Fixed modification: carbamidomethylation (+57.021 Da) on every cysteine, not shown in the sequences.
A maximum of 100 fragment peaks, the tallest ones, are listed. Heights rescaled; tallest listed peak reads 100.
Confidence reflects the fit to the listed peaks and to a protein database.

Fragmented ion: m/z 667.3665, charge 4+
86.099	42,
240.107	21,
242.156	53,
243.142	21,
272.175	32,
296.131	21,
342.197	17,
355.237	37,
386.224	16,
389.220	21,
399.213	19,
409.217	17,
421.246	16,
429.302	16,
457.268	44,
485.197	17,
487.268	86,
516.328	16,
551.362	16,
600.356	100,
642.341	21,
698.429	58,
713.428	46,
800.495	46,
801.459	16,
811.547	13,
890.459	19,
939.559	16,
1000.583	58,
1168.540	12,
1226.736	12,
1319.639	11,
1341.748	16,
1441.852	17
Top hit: LQLPVFLQQMQNPESLSILTNPR
Probability correct: 90%
Monoisotopic mass: 2665.4262 Da | Precursor error: +4.0 ppm | Matched intensity: 59% | Protein: Ubiquilin-4 (UBQLN4, Q9NRR5) | Residues: 442-464 | Order taken from the database: L1-Q2, P4-V5, L7-Q8, Q9-E14, S15-S17, P22-R23
Peak labels: 86.099 [immonium L/I]; 242.156 [b_2]; 272.175 [y_2]; 355.237 [b_3]; 386.224 [y_3]; 389.220 [internal FLQ]; 487.268 [y_4]; 551.362 [b_5]; 600.356 [y_5]; 698.429 [b_6]; 713.428 [y_6]; 939.559 [b_8]; 1000.583 [y_9]

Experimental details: The material is from Homo sapiens. Deep single-shot proteome profiling of a human induced pluripotent stem cell line using a two-meter monolithic silica C18 capillary column without prefractionation. There are no experimental groups; runs appear to be repeated analyses of three samples. Sample conditions: strain: 585A1 induced pluripotent stem cell line; material: cells. The protease used was trypsin. The experiment used TripleTOF 5600 as its mass spectrometer.